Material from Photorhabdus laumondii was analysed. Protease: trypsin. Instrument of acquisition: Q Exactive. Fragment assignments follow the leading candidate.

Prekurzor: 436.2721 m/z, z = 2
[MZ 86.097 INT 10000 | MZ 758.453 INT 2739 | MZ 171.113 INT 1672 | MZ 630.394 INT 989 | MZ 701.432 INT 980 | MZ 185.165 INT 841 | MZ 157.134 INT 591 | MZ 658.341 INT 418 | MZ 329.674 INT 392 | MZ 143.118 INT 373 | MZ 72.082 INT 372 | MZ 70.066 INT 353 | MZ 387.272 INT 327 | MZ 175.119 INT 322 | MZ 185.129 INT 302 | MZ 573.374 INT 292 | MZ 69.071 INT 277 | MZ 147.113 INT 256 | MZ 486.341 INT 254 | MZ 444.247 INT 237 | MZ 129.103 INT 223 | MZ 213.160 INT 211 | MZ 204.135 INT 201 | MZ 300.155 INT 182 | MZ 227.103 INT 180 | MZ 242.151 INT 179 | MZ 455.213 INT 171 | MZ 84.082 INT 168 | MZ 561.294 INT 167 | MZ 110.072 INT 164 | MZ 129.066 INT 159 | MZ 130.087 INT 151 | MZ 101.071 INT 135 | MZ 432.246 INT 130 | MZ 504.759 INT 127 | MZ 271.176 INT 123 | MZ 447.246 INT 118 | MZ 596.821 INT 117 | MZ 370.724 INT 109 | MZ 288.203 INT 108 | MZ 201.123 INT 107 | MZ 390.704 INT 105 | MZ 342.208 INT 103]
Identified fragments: {"y1 +R": 175.119, "y2 +L": 288.203, "y3 +V": 387.272, "y4 +V": 486.341, "y5 +S": 573.374, "y6 +G": 630.394, "y7 +A": 701.432, "y8 +G": 758.453, "b2 +IG": 171.113, "b3 +A": 242.151, "y2-17": 271.176, "y8-18^2": 370.724, "a2": 143.118, "GA-28 internal": 101.071, "GA internal": 129.066, "VL-28 internal": 185.165, "VL internal": 213.160, "imm(V)": 72.082, "imm(L/I)": 86.097}
Proposed peptide: IGAGSVVLR (99%)
Mods: none
Calculated mass: 870.5287 Da
Error: +1.1 ppm
Matched intensity: 79%
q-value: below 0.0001
From protein: Serine acetyltransferase (cysE, A0A6L9JLP2)
Position in protein: 220-228
Taxon: Photorhabdus laumondii
Residues whose order the peaks leave open: none